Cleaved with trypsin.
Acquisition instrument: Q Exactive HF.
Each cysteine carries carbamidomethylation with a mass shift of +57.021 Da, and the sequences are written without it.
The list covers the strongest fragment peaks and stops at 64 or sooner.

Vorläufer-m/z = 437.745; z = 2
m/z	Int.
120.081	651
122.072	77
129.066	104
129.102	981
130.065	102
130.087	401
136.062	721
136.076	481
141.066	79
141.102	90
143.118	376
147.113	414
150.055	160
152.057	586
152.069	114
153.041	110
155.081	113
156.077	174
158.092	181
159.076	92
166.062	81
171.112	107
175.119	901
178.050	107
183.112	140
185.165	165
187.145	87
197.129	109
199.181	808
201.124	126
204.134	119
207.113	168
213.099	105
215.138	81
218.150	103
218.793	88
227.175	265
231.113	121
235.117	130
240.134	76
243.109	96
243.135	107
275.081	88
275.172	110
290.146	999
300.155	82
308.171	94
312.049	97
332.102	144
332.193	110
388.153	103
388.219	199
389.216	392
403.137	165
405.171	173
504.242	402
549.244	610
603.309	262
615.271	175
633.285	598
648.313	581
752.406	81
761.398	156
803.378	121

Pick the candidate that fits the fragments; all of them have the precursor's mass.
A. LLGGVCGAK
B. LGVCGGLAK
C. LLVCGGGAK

LLVCGGGAK, choice C. The matched b and y ions number 6 for A, 4 for B and 9 for C.

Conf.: 0.99
Assigned peaks:
mz,ion
129.102,y1-H2O
130.087,y1-NH3
147.113,y1
199.181,a2
201.124,y2-NH3
218.150,y2
227.175,b2
243.109,internal-GGGA
275.081,internal-CGG
275.172,y3
332.102,internal-CGGG
332.193,y4
389.216,y5
549.244,y6
648.313,y7
761.398,y8